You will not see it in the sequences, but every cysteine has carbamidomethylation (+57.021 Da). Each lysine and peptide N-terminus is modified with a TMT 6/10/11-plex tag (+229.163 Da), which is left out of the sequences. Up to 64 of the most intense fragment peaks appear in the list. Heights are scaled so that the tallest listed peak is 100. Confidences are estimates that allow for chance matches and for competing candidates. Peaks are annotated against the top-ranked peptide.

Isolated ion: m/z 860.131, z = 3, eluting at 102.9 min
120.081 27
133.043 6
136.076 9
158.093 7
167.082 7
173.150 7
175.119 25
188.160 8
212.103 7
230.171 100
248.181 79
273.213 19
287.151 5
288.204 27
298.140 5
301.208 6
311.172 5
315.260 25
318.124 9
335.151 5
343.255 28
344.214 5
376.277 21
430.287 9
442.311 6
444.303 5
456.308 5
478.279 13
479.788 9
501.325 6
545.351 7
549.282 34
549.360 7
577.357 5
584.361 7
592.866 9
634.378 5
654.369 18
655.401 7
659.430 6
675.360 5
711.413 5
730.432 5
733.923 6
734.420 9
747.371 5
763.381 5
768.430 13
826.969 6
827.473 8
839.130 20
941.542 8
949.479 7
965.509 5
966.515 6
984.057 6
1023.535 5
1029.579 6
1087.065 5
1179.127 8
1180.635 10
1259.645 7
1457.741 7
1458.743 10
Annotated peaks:
- y1, 175.119
- y2, 335.151
- y4, 549.282
- y6, 763.381
- y8, 949.479
- y11, 1259.645
- y13, 1457.741
- b1, 343.255
- b2, 444.303
- b3, 501.325
- y1-NH3, 158.093
- y2-NH3, 318.124
- b4-CH4SO, 584.361
- b5-CH4SO, 655.401
- a1, 315.260
- PNV internal, 311.172
- Imm-F, 120.081
- Imm-C(cam), 133.043
- tag ion, 230.171
- y13 isotope, 1458.743
Match: LTGM[+15.9949]AFRVPTPNVSVVDLTCR
Certainty: 0.99
Mods: oxidation on M4 | Chemical formula: C109[13C]4H189N30[15N]O33S2 | Bond coverage: 10 of 20 | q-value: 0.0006 | Precursor neutral mass: 2577.371 Da

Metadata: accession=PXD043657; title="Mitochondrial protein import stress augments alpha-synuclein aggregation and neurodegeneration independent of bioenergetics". The biological material was derived from Mus musculus. Sample conditions: material: spinal cord, Triton X-100 insoluble fraction; extract: 0.5% Triton X-100 insoluble fraction. Digestion: trypsin. The mass spectrometer was Orbitrap Fusion Lumos.